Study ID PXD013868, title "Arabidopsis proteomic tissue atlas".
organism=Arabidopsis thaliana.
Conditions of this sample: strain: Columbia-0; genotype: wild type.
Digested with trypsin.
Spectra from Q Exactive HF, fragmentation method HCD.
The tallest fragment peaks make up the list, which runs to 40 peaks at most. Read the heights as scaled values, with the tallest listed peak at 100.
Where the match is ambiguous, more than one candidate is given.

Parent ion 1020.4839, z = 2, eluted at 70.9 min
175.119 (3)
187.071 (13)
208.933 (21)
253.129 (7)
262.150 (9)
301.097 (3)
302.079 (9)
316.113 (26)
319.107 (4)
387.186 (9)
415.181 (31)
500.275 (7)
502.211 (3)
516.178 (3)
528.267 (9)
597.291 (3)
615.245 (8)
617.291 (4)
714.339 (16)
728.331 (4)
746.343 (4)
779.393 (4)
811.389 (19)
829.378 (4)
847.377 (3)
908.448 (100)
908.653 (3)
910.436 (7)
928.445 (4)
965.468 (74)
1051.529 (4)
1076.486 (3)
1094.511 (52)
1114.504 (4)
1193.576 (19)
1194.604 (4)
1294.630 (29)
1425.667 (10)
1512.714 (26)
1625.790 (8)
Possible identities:
1) GEEVISMTVEGPPPPEESR | 0.99
Modified residues: none; Elemental formula: C86H138N22O33S; Monoisotopic mass: 2038.9517 Da; Mass error: +0.7 ppm; Share of listed intensity explained: 86%; Backbone bonds with an ion: 15 of 18; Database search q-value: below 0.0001; Observed mass: 2038.953 Da
Matched peaks: 908.45 y8, 965.47 y9, 1094.51 y10, 415.18 b4, 1294.63 y12, 316.11 b3, 1512.71 y14, 811.39 y7, 1193.58 y11, 714.34 y6, 187.07 b2, 1425.67 y13, 528.27 b5, 262.15 y2, 387.19 a4, 1625.79 y15, 500.28 a5, 728.33 b7-H2O, 617.29 y5, 1114.50 b11-H2O, 829.38 b8-H2O, 928.45 b9-H2O, 746.34 b7, 597.29 y11++, 1076.49 y10-H2O, 847.38 b8, 175.12 y1